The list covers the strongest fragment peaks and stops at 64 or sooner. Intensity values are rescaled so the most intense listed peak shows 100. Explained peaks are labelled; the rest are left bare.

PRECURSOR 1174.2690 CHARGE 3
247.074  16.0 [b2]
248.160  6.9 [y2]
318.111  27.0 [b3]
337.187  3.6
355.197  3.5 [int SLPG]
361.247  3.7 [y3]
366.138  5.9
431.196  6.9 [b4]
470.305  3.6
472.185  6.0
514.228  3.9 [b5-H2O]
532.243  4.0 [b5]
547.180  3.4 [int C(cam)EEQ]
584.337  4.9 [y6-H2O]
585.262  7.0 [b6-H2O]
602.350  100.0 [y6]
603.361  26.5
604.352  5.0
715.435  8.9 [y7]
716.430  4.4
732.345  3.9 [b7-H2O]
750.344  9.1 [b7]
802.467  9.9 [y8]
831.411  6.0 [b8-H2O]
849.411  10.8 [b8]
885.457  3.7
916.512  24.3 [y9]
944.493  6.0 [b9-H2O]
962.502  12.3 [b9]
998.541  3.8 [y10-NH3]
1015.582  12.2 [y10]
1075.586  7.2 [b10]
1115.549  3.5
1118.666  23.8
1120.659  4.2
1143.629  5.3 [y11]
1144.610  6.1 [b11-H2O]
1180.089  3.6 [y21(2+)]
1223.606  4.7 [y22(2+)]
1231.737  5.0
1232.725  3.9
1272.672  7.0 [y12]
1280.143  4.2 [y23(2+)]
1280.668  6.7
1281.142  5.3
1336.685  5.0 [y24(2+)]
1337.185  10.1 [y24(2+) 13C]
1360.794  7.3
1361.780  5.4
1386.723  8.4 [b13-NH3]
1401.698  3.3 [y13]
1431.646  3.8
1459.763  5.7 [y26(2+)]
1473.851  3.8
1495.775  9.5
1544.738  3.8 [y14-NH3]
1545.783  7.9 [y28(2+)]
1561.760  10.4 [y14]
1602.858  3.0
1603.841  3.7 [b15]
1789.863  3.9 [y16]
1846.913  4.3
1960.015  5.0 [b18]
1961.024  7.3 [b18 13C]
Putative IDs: {"DMALTAFVLISLQEAKDIC(cam)EEQVNSLPGSITK": "99%"}
PTMs: carbamidomethylation on C19
Calculated monoisotopic mass: 3519.7841 Da
Mass error: +0.3 ppm
Matched intensity: 73%
Bonds covered: 23 of 31
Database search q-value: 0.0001
Taxon: Homo sapiens
Order not fixed by the main ion series: D1-M2, L12-A15, D17-I18, P27-S29, T31-K32

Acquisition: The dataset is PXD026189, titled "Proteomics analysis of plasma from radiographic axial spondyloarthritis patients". Material from Homo sapiens was analysed. Recorded for this sample: material: depleted plasma; time: baseline; treatment: none (pre-treatment); clinical group: axial spondyloarthritis, non-responder. Proteins were cut into peptides with trypsin. MS instrument: Q Exactive HF.